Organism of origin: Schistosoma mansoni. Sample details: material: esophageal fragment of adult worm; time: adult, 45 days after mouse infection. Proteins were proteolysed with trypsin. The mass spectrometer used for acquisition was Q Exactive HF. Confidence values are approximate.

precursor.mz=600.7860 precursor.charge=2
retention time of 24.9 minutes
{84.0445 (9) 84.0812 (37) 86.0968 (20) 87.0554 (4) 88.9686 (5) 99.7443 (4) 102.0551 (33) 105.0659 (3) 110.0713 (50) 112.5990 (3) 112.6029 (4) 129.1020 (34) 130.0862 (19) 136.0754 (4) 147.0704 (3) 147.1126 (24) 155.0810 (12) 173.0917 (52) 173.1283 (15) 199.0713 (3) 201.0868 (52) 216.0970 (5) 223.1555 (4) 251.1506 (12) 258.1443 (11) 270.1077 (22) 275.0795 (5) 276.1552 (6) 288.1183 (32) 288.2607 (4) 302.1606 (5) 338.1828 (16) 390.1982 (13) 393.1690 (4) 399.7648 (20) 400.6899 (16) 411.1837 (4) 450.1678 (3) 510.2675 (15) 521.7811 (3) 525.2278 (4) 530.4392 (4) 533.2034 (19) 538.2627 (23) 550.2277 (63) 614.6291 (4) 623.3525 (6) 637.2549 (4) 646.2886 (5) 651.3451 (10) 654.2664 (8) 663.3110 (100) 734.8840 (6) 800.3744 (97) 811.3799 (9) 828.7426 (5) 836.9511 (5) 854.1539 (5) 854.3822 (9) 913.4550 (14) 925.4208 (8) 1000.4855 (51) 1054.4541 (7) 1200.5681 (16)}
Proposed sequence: AESLHLC[+57.0215]NEK
Assignment confidence: 0.99
Molecular formula: C49H81N15O18S | Mass error: -2.5 ppm | Protein: GDNF domain-containing protein (A0A5K4F6R0) | Residues: 12-21 | Observed mass: 1199.557 Da | Specificity: one end was not made by the enzyme | Residues the ladder does not order: A1-E2
Fragment matches:
{84.0445 (9)[immonium E-H2O] 84.0812 (37)[immonium K-NH3] 86.0968 (20)[immonium L/I] 87.0554 (4)[immonium N] 88.9686 (5)[?] 99.7443 (4)[?] 102.0551 (33)[immonium E] 105.0659 (3)[?] 110.0713 (50)[immonium H] 112.5990 (3)[?] 112.6029 (4)[?] 129.1020 (34)[y1-H2O] 130.0862 (19)[y1-NH3] 136.0754 (4)[?] 147.0704 (3)[?] 147.1126 (24)[y1] 155.0810 (12)[?] 173.0917 (52)[a2] 173.1283 (15)[?] 199.0713 (3)[?] 201.0868 (52)[b2] 216.0970 (5)[?] 223.1555 (4)[internal LH-CO] 251.1506 (12)[internal LH] 258.1443 (11)[y2-H2O] 270.1077 (22)[b3-H2O] 275.0795 (5)[internal C[+57.0215]N] 276.1552 (6)[y2] 288.1183 (32)[b3] 288.2607 (4)[?] 302.1606 (5)[?] 338.1828 (16)[internal SLH] 390.1982 (13)[y3] 393.1690 (4)[?] 399.7648 (20)[?] 400.6899 (16)[y6^2] 411.1837 (4)[internal HLC[+57.0215]] 450.1678 (3)[?] 510.2675 (15)[a5] 521.7811 (3)[?] 525.2278 (4)[?] 530.4392 (4)[?] 533.2034 (19)[y4-NH3] 538.2627 (23)[b5] 550.2277 (63)[y4] 614.6291 (4)[?] 623.3525 (6)[a6] 637.2549 (4)[?] 646.2886 (5)[y5-NH3] 651.3451 (10)[b6] 654.2664 (8)[?] 663.3110 (100)[y5] 734.8840 (6)[?] 800.3744 (97)[y6] 811.3799 (9)[b7] 828.7426 (5)[?] 836.9511 (5)[?] 854.1539 (5)[?] 854.3822 (9)[?] 913.4550 (14)[y7] 925.4208 (8)[b8] 1000.4855 (51)[y8] 1054.4541 (7)[b9] 1200.5681 (16)[prec]}